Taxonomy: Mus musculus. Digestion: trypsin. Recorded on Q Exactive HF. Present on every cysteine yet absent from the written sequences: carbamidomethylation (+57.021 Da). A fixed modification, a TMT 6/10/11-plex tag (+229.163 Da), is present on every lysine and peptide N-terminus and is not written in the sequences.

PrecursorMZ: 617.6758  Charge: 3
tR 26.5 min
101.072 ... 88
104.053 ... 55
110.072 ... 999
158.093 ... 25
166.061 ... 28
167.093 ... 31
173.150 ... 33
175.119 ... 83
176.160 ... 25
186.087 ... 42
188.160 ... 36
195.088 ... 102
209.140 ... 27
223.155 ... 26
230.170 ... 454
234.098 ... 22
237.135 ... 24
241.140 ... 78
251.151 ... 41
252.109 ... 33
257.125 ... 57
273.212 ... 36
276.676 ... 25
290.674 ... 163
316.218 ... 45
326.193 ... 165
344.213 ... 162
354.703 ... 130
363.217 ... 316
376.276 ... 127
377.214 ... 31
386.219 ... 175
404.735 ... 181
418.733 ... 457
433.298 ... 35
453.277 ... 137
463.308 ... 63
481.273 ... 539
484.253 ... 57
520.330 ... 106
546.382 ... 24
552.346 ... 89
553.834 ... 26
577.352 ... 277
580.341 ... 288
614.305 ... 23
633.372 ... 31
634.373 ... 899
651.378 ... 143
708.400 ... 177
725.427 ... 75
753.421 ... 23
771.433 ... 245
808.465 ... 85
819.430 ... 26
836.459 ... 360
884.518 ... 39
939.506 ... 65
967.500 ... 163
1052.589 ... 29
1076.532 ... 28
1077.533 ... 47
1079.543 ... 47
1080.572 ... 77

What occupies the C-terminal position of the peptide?
Lysine, written K.

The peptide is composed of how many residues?
Number of residues: 14.

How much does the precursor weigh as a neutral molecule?
1850.006 Da, which is the difference m/z − 1.00728 multiplied by 3.

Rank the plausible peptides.
NHVAGQMLHGGGSK (prob. 0.99)

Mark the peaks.
376.276,y1
463.308,y2
520.330,y3
577.352,y4
634.373,y5
771.433,y6
386.219,y6++
884.518,y7
344.213,b1
481.273,b2
241.140,b2++
580.341,b3
290.674,b3++
651.378,b4
326.193,b4++
708.400,b5
354.703,b5++
836.459,b6
418.733,b6++
967.500,b7
484.253,b7++
223.155,y2-H2O++
753.421,y6-H2O
377.214,y6-H2O++
633.372,b4-H2O
819.430,b6-NH3
316.218,a1
453.277,a2
552.346,a3
808.465,a6
939.506,a7
158.093,internal GQ-CO
167.093,internal HG-CO
186.087,internal GQ
195.088,internal HG
209.140,internal HV-CO
237.135,internal HV
251.151,internal LH
252.109,internal HGG
257.125,internal AGQ
101.072,Q immonium
104.053,M immonium
110.072,H immonium
230.170,cleaved tag